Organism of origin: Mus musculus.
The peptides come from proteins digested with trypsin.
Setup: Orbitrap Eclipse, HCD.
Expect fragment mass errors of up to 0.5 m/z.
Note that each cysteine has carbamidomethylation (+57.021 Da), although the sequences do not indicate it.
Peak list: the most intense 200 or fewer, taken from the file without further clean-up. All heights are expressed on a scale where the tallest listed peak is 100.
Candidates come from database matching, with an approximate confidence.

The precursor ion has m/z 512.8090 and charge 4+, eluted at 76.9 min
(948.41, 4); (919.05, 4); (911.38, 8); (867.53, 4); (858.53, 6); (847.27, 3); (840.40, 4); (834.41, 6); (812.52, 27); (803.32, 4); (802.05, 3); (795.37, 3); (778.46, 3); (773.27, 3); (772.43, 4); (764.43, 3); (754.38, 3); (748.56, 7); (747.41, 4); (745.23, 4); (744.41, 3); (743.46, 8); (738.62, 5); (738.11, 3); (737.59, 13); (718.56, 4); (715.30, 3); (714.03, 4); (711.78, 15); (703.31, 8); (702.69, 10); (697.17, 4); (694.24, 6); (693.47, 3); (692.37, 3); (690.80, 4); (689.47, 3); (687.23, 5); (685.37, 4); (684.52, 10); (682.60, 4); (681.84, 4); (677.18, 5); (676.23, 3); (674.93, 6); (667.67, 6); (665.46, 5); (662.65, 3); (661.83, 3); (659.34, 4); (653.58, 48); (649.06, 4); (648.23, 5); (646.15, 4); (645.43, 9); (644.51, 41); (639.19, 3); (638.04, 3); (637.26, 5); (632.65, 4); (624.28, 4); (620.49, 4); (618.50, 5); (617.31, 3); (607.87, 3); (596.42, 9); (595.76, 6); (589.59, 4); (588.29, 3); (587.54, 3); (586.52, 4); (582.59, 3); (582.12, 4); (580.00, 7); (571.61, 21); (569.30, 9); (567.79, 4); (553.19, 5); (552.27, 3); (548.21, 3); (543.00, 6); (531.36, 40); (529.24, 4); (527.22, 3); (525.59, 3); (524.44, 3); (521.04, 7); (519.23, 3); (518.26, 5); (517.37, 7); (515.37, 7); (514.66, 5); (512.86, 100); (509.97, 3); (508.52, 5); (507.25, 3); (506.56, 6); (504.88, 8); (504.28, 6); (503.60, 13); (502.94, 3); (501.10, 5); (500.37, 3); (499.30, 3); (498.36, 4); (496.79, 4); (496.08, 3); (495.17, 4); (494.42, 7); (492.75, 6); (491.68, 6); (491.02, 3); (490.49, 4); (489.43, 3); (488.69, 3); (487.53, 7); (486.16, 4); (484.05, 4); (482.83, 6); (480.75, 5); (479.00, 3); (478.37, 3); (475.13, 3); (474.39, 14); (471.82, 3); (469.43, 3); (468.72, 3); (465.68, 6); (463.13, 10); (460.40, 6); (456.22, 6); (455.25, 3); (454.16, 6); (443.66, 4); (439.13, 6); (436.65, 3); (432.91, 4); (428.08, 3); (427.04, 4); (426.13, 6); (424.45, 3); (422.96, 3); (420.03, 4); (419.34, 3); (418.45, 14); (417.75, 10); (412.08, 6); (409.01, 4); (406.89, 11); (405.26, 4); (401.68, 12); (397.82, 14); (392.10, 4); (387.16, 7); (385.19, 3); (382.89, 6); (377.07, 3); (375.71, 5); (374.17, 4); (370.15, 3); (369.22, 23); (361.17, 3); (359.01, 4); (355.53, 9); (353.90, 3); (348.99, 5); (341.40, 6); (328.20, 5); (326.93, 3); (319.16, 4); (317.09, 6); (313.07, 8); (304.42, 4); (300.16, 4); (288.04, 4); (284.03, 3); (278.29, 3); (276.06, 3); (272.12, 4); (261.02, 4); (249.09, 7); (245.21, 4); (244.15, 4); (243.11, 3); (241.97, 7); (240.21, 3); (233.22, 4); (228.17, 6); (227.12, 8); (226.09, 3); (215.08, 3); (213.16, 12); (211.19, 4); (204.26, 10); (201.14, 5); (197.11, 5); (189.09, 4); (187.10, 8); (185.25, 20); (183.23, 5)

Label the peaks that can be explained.
| m/z | ion |
|---|---|
| 204.26 | y2 |
| 418.45 | y4 |
| 531.36 | y5 |
| 644.51 | y6 |
| 737.59 | b6 |
| 369.22 | b6++ |
| 653.58 | b11++ |
| 419.34 | y4 M+1 |
| 645.43 | y6 M+1 |

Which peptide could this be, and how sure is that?
RKPEIIPLNEDVLLTLGK, probability 99%

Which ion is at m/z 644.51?
The annotation at m/z 644.51 is y6, which stands for the last 6 residues (LLTLGK), charge 1+.